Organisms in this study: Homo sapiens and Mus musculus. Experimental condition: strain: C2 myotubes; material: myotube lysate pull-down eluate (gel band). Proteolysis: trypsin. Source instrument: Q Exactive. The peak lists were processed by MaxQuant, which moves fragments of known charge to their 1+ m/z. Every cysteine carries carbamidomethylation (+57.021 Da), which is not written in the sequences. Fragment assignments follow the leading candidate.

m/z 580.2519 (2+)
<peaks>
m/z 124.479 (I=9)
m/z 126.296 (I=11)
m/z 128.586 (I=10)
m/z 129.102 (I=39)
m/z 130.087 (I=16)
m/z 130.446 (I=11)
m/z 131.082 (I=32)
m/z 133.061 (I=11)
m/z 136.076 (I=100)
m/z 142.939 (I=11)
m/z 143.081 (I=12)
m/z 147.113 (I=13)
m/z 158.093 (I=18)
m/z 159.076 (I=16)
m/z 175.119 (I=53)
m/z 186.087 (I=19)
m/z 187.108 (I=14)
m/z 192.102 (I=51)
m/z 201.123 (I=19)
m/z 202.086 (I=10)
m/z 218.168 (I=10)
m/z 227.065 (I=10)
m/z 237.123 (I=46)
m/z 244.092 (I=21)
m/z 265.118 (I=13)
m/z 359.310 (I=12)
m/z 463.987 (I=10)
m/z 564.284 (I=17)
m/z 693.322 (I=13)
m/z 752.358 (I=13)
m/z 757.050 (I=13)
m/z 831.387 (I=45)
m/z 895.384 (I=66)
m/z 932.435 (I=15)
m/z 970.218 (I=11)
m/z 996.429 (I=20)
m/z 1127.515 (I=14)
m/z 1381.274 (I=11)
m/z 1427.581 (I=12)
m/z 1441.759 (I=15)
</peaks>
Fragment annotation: 175.12 -> y1 +R, 564.28 -> y4 +M(ox)LE, 693.32 -> y5 +E, 895.38 -> y7 +SD, 996.43 -> y8 +T, 265.12 -> b2 +YT, 158.09 -> y1-NH3, 831.39 -> y7-CH4SO, 932.44 -> y8-CH4SO, 237.12 -> a2, 136.08 -> immonium Y
ID: YTSDEM(ox)LER, 99%
PTMs: oxidation on M6
Monoisotopic mass: 1158.4863 Da
Mass error: +2.5 ppm
Intensity explained: 47%
Bonds covered: 5 of 8
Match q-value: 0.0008
Precursor neutral mass: 1158.489 Da
Order not shown by the fragments: S3-D4, M6-E8